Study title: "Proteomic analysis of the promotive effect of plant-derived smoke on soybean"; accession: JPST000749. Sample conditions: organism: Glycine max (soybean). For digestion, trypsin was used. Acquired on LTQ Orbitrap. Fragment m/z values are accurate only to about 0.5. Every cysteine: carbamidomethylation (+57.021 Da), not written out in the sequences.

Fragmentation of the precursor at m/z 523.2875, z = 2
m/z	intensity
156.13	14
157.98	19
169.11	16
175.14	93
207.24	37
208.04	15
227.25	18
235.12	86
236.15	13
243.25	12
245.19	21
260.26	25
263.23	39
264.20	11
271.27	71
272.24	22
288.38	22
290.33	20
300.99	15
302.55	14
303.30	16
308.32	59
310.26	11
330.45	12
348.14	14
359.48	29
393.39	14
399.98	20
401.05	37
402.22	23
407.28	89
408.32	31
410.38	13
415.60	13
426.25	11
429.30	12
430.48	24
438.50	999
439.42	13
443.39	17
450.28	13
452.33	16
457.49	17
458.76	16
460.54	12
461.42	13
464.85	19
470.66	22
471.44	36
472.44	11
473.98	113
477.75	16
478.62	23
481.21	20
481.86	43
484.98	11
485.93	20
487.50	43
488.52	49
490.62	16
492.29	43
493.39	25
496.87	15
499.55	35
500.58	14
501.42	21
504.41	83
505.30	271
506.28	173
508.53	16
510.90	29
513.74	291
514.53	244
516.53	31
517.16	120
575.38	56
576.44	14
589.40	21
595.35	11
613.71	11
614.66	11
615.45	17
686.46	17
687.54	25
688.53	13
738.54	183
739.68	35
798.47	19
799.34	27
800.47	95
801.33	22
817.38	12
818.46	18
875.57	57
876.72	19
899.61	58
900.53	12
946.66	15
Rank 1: VAHYSEIVK
Chance of being right: 0.99
Modified residues: none
Formula: C48H76N12O14
Explained intensity: 39%
Backbone bonds with an ion: 8 of 8
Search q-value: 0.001
Observed mass: 1044.560 Da
Stretches of unproven order: none
Marked peaks:
- y3, 359.48
- y4, 488.52
- y5, 575.38
- y5 2+, 288.38
- y6, 738.54
- y7, 875.57
- y7 2+, 438.50
- y8 2+, 473.98
- b3, 308.32
- b6, 687.54
- b7, 800.47
- b8, 899.61
- y5 iso1, 576.44
- b6 iso1, 688.53
- y6 iso1, 739.68
- b7 iso1, 801.33
- y7 iso1, 876.72
- b8 iso1, 900.53